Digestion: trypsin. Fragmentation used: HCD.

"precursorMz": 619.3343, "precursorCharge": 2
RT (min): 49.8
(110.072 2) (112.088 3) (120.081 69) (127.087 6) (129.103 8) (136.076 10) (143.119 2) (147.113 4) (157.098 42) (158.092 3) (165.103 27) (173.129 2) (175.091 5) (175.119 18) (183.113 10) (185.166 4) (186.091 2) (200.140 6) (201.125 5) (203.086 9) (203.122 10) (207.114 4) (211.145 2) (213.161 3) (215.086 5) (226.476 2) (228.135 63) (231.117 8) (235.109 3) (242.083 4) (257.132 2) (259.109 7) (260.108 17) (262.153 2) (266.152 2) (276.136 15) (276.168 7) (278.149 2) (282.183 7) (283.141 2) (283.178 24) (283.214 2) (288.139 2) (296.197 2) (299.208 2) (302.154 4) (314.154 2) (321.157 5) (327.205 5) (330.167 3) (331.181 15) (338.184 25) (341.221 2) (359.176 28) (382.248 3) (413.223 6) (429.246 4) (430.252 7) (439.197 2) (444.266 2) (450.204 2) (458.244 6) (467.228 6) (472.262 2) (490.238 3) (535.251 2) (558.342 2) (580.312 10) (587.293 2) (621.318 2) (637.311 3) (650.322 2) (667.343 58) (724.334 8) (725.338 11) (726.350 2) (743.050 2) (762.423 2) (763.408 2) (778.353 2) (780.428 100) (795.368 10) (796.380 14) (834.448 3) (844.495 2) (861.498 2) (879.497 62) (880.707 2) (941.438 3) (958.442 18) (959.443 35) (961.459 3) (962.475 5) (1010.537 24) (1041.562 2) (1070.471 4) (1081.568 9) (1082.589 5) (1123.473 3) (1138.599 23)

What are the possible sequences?
VGAMVISLEYR
Confidence: confident

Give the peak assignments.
{"112.088": "Imm-R-NH3", "129.103": "a2", "136.076": "Imm-Y", "157.098": "b2", "158.092": "y1-NH3", "173.129": "int. IS-CO", "175.091": "int. AM-CO", "175.119": "y1", "183.113": "int. IS-H2O", "185.166": "int. VI-CO", "200.140": "a3", "201.125": "int. IS", "203.086": "int. AM", "203.122": "int. MV-CO", "213.161": "int. VI", "228.135": "b3", "231.117": "int. MV", "260.108": "int. GAM", "302.154": "int. AMV", "321.157": "y2-NH3", "330.167": "int. SLE", "331.181": "a4", "338.184": "y2", "359.176": "b4", "430.252": "a5", "450.204": "y3-NH3", "458.244": "b5", "467.228": "y3", "580.312": "y4", "650.322": "y5-NH3", "667.343": "y5", "762.423": "y6-H2O", "763.408": "y6-NH3", "780.428": "y6", "879.497": "y7", "1010.537": "y8", "1081.568": "y9", "1138.599": "y10"}

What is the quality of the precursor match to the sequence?
Using the theoretical m/z of 619.3341, one obtains an error of +0.3 ppm.

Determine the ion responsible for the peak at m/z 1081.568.
The ion y9 gives the peak at m/z 1081.568; it corresponds to the last 9 residues (AMVISLEYR), charge 1+.

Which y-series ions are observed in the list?
y1, y2, y3, y4, y5, y6, y7, y8, y9 and y10.